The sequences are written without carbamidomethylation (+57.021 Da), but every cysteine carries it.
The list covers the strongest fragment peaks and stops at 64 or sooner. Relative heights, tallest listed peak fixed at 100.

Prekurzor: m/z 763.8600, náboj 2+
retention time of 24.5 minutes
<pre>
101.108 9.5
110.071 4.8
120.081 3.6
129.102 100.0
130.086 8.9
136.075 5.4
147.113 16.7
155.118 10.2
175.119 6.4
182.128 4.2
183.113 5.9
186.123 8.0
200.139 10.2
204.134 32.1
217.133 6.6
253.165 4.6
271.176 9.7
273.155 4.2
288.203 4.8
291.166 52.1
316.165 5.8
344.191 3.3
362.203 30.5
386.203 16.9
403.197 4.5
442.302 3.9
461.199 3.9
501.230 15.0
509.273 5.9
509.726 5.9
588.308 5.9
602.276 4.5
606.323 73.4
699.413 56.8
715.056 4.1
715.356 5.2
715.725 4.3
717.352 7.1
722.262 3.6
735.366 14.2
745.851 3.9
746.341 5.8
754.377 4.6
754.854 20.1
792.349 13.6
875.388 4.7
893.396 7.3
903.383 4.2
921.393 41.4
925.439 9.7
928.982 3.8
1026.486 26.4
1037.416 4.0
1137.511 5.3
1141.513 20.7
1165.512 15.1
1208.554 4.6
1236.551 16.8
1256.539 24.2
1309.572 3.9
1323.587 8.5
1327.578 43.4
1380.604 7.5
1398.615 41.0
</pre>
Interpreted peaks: 147.113 is y1 +K | 204.134 is y2 +G | 291.166 is y3 +S | 362.203 is y4 +A | 509.273 is y5 +F | 606.323 is y6 +P | 735.366 is y7 +E | 925.439 is y8 +W[Trp->Kynurenin] | 1026.486 is y9 +T | 1141.513 is y10 +D | 1256.539 is y11 +D | 1327.578 is y12 +A | 1398.615 is y13 +A | 200.139 is b2 +KA | 271.176 is b3 +A | 386.203 is b4 +D | 501.230 is b5 +D | 602.276 is b6 +T | 792.349 is b7 +W[Trp->Kynurenin] | 921.393 is b8 +E | 461.199 is b8^2 | 509.726 is b9^2 +P | 1165.512 is b10 +F | 1236.551 is b11 +A | 1323.587 is b12 +S | 1380.604 is b13 +G | 129.102 is y1-H2O | 130.086 is y1-NH3 | 186.123 is y2-H2O | 273.155 is y3-H2O | 344.191 is y4-H2O | 588.308 is y6-H2O | 717.352 is y7-H2O | 1309.572 is y12-H2O | 182.128 is b2-H2O | 183.113 is b2-NH3 | 253.165 is b3-H2O | 903.383 is b8-H2O | 101.108 is a1 | 893.396 is a8 | 1137.511 is a10 | 1208.554 is a11 | 754.854 is p-H2O^2 | 316.165 is int. PFA | 403.197 is int. PFAS | 120.081 is imm. F
Match: KAADDTW[Trp->Kynurenin]EPFASGK, probability 90%
Modified residues: oxidation to kynurenine on W7; Chemical formula: C67H99N17O24; Theoretical neutral mass: 1525.7049 Da; Error: +0.4 ppm; Share of listed intensity explained: 85%; Bonds covered: 13 of 13; Stretches of unproven order: none

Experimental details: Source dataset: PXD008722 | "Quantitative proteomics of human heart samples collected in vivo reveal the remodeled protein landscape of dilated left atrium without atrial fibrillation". Sample origin: Homo sapiens. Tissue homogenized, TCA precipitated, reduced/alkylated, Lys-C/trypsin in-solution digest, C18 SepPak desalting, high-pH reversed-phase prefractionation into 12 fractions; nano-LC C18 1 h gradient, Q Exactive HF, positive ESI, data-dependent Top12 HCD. Experimental condition: material: right atrium biopsy; clinical group: mitral valve regurgitation; fraction: 2. Enzyme used for proteolysis: trypsin. Fragmentation method: HCD.